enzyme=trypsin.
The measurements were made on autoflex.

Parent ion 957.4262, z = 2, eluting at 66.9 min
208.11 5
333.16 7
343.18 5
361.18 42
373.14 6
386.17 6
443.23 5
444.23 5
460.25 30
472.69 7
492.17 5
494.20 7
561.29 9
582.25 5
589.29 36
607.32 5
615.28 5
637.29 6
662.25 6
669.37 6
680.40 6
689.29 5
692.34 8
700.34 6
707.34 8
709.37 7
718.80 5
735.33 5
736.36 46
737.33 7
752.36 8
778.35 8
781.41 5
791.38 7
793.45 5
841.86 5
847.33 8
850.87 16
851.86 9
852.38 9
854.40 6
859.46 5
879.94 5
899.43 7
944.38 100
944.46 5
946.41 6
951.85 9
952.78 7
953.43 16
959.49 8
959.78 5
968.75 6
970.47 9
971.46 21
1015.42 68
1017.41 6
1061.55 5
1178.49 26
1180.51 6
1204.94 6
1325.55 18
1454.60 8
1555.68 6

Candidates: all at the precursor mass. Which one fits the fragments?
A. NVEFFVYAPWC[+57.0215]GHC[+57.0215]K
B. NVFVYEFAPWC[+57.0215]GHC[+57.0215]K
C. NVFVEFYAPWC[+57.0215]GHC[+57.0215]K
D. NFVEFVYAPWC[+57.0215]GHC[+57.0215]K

Answer: C
Number of matched b and y ions: 10 for A, 11 for B, 14 for C and 10 for D.

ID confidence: confident
Marked peaks:
  944.38 y7
  1015.42 y8
  736.36 b6
  361.18 b3
  589.29 b5
  460.25 b4
  1178.49 y9
  1325.55 y10
  850.87 y13^2
  953.43 b8-17
  970.47 b8
  1454.60 y11
  847.33 y6
  472.69 y7^2
  899.43 b7
  841.86 y13-18^2
  718.80 y11-18^2
  343.18 b3-18
  443.23 b4-17